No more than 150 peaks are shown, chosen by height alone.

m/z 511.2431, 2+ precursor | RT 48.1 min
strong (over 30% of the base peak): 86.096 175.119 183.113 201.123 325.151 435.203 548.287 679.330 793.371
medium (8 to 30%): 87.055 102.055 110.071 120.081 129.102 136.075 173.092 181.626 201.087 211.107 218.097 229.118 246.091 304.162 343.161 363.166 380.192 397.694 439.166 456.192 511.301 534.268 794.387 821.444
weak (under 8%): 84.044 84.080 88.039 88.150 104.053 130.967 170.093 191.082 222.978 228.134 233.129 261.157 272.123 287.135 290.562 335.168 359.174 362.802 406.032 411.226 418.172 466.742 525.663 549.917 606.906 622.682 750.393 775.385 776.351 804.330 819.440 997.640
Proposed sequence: EVNMLMER (very high, 99%)
Formula: C41H72N12O14S2 | Monoisotopic mass: 1020.4732 Da | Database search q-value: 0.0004 | Measured neutral mass: 1020.472 Da | Order not fixed by the main ion series: E1-V2
Peak labels: 84.044 -> immonium E-18 | 86.096 -> immonium L/I | 87.055 -> immonium N | 102.055 -> a1 | 104.053 -> immonium M | 175.119 -> y1 | 201.123 -> a2 | 211.107 -> b2-18 | 218.097 -> internal NM-28 | 229.118 -> b2 | 246.091 -> internal NM | 287.135 -> y2-17 | 304.162 -> y2 | 325.151 -> b3-18 | 343.161 -> b3 | 359.174 -> internal NML | 418.172 -> y3-17 | 435.203 -> y3 | 456.192 -> b4-18 | 548.287 -> y4 | 679.330 -> y5 | 776.351 -> y6-17 | 793.371 -> y6

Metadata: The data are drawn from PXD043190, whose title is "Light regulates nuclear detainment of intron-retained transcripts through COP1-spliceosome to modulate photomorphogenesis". Source organism: Arabidopsis thaliana. Sample details: genotype: DCS3 overexpression (HA tag); treatment: immunoprecipitation bait DCS3 (HA tag). The digest was prepared with trypsin. Which instrument and fragmentation? Orbitrap Fusion and HCD.